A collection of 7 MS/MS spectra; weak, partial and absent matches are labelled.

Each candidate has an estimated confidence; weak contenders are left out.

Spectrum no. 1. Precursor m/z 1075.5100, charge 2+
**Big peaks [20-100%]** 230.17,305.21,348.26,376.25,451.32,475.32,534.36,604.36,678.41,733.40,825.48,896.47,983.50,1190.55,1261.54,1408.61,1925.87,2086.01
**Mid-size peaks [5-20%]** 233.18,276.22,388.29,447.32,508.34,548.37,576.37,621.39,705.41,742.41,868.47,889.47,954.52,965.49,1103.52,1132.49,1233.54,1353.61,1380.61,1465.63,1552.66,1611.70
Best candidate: [+304.2071]-AVEEYSC[+45.9877]EFGSM[+15.9949]K[+304.2071], probability 0.90
Organism: Mus musculus
Explained peaks: 451.32 -> y1, 742.41 -> y4, 889.47 -> y5, 376.25 -> b1, 475.32 -> b2, 604.36 -> b3, 733.40 -> b4, 896.47 -> b5, 983.50 -> b6, 1132.49 -> b7, 1261.54 -> b8, 1408.61 -> b9, 1465.63 -> b10, 1552.66 -> b11, 534.36 -> y2-CH4SO, 621.39 -> y3-CH4SO, 678.41 -> y4-CH4SO, 825.48 -> y5-CH4SO, 954.52 -> y6-CH4SO, 1103.52 -> y7-CH4SO, 1190.55 -> y8-CH4SO, 1353.61 -> y9-CH4SO, 1611.70 -> y11-CH4SO, 965.49 -> b6-H2O, 348.26 -> a1, 447.32 -> a2, 576.37 -> a3, 705.41 -> a4, 868.47 -> a5, 1233.54 -> a8, 1380.61 -> a9, 305.21 -> cleaved tag

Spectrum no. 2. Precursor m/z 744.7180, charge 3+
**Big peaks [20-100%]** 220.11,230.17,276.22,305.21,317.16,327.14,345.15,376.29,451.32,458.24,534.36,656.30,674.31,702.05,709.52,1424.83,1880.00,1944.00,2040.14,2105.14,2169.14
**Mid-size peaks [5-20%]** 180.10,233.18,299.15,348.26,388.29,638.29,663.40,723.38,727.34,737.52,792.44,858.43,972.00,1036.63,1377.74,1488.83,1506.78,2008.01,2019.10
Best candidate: unassigned

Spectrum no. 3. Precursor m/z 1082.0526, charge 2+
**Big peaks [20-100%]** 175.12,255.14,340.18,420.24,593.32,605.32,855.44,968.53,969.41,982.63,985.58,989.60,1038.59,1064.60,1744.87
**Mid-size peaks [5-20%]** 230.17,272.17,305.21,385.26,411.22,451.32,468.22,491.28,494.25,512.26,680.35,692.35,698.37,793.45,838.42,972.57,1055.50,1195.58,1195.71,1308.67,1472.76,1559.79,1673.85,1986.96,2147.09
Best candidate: [+304.2071]-DANSC[+45.9877]QIIIPQNQVNR, probability 0.90
Explained peaks: 175.12 -> y1, 855.44 -> y7, 968.53 -> y8, 420.24 -> b1, 491.28 -> b2, 605.32 -> b3, 692.35 -> b4, 969.41 -> b6, 1195.58 -> b8, 1308.67 -> b9, 838.42 -> y7-NH3, 468.22 -> int(PQNQ), 305.21 -> cleaved tag

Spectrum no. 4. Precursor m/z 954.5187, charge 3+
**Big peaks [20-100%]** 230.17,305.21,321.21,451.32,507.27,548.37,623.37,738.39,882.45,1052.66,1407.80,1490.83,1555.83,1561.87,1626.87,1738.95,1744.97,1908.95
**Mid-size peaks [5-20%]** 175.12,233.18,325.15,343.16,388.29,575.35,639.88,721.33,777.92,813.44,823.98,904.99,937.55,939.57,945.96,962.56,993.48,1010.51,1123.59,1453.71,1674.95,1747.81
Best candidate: [TMTpro]-SDK[TMTpro]LPEEM[Oxidation]ALLQGSN[Deamidated]GDK[TMTpro], probability 0.99
Organism: Mus musculus
Explained peaks: 451.32 -> y1, 623.37 -> y3, 738.39 -> y4, 882.45 -> y6, 1010.51 -> y7, 1123.59 -> y8, 507.27 -> b2, 939.57 -> b3, 1052.66 -> b4, 639.88 -> b6^2+, 1407.80 -> b7, 777.92 -> b8^2+, 813.44 -> b9^2+, 1738.95 -> b10, 993.48 -> y7-NH3, 1490.83 -> b8-CH4SO, 1561.87 -> b9-CH4SO, 1674.95 -> b10-CH4SO, 305.21 -> cleaved tag

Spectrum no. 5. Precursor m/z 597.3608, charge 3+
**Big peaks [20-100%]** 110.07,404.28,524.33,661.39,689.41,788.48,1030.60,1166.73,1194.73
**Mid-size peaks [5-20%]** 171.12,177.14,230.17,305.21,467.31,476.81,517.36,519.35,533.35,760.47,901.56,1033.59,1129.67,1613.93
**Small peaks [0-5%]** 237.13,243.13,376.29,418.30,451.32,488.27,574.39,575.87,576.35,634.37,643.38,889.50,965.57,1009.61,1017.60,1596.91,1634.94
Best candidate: unidentified

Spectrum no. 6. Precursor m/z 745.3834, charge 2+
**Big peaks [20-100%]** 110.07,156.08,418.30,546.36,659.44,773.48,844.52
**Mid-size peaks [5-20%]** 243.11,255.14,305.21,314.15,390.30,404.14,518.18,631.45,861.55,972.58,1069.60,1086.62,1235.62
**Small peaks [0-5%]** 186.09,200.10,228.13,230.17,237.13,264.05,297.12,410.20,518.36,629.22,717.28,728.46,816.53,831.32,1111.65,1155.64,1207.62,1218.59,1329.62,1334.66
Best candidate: [+304.2071]-LQINAQNC[+45.9877]VH, probability 0.90
Organism: Mus musculus
Explained peaks: 156.08 -> y1, 255.14 -> y2, 404.14 -> y3, 518.18 -> y4, 717.28 -> y6, 831.32 -> y7, 418.30 -> b1, 546.36 -> b2, 659.44 -> b3, 773.48 -> b4, 844.52 -> b5, 972.58 -> b6, 1086.62 -> b7, 1235.62 -> b8, 237.13 -> y2-H2O, 629.22 -> y5-NH3, 1069.60 -> b7-NH3, 1218.59 -> b8-NH3, 390.30 -> a1, 518.36 -> a2, 631.45 -> a3, 816.53 -> a5, 1207.62 -> a8, 186.09 -> int(NA), 200.10 -> int(AQ), 228.13 -> int(IN), 243.11 -> int(QN), 264.05 -> int(NC[+45.9877]), 314.15 -> int(NAQ), 110.07 -> Imm-H, 305.21 -> cleaved tag

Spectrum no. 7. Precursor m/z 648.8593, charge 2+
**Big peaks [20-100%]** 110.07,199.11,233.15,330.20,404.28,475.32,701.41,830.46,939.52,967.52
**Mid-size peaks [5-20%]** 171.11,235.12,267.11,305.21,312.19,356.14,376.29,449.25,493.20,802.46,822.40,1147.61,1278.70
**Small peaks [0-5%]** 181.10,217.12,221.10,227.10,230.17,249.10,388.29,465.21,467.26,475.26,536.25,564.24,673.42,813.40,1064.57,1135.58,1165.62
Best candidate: [TMTpro]-VAPEEHPTL, probability 0.99
Specificity: one end was not made by the enzyme
Explained peaks: 233.15 -> y2, 330.20 -> y3, 467.26 -> y4, 822.40 -> y7, 404.28 -> b1, 475.32 -> b2, 701.41 -> b4, 830.46 -> b5, 967.52 -> b6, 1064.57 -> b7, 1165.62 -> b8, 312.19 -> y3-H2O, 449.25 -> y4-H2O, 475.26 -> b6-H2O^2+, 1147.61 -> b8-H2O, 376.29 -> a1, 673.42 -> a4, 802.46 -> a5, 939.52 -> a6, 171.11 -> int(PT-CO), 181.10 -> int(PT-H2O), 199.11 -> int(PT), 227.10 -> int(PE), 235.12 -> int(HP), 249.10 -> int(EH-H2O), 267.11 -> int(EH), 356.14 -> int(PEE), 465.21 -> int(EHPT), 493.20 -> int(PEEH), 110.07 -> Imm-H, 305.21 -> cleaved tag

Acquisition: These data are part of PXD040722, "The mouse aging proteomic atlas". The sample comes from Mus musculus. Cleavage enzyme: trypsin. What were the spectra measured on? Orbitrap Fusion Lumos.